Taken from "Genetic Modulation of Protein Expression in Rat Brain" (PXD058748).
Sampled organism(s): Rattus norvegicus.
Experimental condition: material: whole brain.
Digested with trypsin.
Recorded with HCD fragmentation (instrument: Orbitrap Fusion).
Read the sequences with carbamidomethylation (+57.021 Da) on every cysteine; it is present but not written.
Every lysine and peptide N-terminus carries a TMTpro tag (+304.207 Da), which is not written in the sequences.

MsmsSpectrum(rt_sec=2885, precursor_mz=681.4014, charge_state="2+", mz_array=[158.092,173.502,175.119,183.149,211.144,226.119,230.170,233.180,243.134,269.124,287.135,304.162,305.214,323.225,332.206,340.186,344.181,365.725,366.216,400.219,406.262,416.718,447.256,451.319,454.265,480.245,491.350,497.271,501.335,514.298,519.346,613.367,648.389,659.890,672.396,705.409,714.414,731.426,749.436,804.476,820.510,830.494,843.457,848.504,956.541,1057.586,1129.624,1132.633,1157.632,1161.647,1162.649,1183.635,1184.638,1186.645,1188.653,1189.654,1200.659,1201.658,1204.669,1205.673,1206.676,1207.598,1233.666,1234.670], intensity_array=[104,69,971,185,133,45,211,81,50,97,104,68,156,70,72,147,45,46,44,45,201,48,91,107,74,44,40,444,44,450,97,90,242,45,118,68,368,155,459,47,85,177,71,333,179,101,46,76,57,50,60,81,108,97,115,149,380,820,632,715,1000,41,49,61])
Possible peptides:
1. TLETVPLER 99%
Formula: C54[13C]7H105N13[15N]2O19
Calculated monoisotopic mass: 1360.7887 Da
Precursor mass error: -0.3 ppm
Explained intensity: 49%
Cleavages seen: 7 of 8
Protein: Heterogeneous nuclear ribonucleoproteins A2/B1 (Hnrnpa2b1, A7VJC2)
Observed mass: 1360.788 Da
Residues the ladder does not order: P6-L7
Peaks accounted for:
y1: 175.119
y2: 304.162
y4: 514.298
y5: 613.367
y6: 714.414
y7: 843.457
y8: 956.541
b1: 406.262
b2: 519.346
b3: 648.389
b4: 749.436
b5: 848.504
y1-NH3: 158.092
y2-NH3: 287.135
y3-NH3: 400.219
y4-NH3: 497.271
b2-H2O: 501.335
b4-H2O: 731.426
b5-H2O: 830.494
a2: 491.350
a5: 820.510
parent-H2O^2+: 672.396
internal PL-CO: 183.149
internal PL: 211.144
internal LE: 243.134
internal PLE: 340.186
internal LET: 344.181
cleaved tag: 305.214